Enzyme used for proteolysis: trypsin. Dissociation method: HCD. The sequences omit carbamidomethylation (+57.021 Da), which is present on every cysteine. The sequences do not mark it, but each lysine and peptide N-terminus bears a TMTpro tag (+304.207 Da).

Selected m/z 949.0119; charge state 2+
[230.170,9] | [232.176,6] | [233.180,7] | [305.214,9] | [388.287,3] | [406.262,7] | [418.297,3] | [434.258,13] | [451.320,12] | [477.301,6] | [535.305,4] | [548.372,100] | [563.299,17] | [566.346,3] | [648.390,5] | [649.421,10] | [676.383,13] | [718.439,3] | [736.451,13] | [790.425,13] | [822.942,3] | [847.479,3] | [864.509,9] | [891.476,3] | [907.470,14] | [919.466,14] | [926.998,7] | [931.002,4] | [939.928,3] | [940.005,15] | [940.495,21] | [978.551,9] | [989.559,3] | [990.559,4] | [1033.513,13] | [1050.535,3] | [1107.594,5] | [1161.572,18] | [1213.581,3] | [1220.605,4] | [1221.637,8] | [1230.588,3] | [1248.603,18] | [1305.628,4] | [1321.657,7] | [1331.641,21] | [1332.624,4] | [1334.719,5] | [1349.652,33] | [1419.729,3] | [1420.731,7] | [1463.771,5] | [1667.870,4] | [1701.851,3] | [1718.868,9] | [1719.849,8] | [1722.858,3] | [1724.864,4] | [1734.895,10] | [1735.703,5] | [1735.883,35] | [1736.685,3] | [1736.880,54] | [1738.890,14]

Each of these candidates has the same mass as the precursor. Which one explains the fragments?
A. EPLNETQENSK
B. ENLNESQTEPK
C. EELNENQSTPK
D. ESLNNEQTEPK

Choose C, EELNENQSTPK. A count of matched b and y ions gives 3 for A, 6 for B, 19 for C and 6 for D.

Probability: 99%
Peak assignments: cleaved tag (305.214); a1 (406.262); b1 (434.258); y1 (451.320); a2 (535.305); y2 (548.372); b2 (563.299); a3 (648.390); y3 (649.421); b3 (676.383); y4-H2O (718.439); y4 (736.451); b4 (790.425); y5-NH3 (847.479); y5 (864.509); a5 (891.476); b5 (919.466); parent-H2O++ (940.005); parent-NH3++ (940.495); y6 (978.551); b6 (1033.513); y7 (1107.594); b7 (1161.572); a8 (1220.605); y8 (1221.637); b8-H2O (1230.588); b8 (1248.603); a9 (1321.657); b9-H2O (1331.641); b9-NH3 (1332.624); y9 (1334.719); b9 (1349.652); y10 (1463.771)